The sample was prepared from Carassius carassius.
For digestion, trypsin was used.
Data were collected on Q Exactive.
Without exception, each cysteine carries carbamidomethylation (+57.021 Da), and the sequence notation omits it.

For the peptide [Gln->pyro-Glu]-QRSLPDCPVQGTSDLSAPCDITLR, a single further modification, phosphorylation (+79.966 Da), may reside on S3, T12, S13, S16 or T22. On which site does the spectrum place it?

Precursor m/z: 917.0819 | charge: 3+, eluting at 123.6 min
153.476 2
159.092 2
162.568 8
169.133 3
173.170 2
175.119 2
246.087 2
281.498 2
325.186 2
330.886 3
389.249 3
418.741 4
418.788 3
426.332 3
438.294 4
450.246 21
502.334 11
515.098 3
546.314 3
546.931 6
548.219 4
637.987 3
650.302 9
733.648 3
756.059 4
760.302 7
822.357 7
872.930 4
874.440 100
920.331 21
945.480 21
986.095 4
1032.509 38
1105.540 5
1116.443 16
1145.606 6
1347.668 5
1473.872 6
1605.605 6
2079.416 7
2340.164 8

A fit to b6 at 760.302, b7 at 920.331 and b9 at 1116.443 is obtained with S3 and not with T12. A modification at S3 accounts for b6 at 760.302, b7 at 920.331 and b9 at 1116.443, whereas one at S13 does not. Ion evidence (b7 at 920.331, y9 at 1032.509 and b9 at 1116.443) fits S3, not S16. site: S3 | peptide: [Gln->pyro-Glu]-QRS[Phospho]LPDCPVQGTSDLSAPCDITLR.

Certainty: secure
Ions assigned: y7 874.440, y9 1032.509, b4-H3PO4 450.246, b7 920.331, y8 945.480, b9 1116.443, y4 502.334, b7-H3PO4 822.357, b6 760.302, y10 1145.606, y12 1347.668, b4 548.219, y3 389.249, PVQ internal 325.186, y1 175.119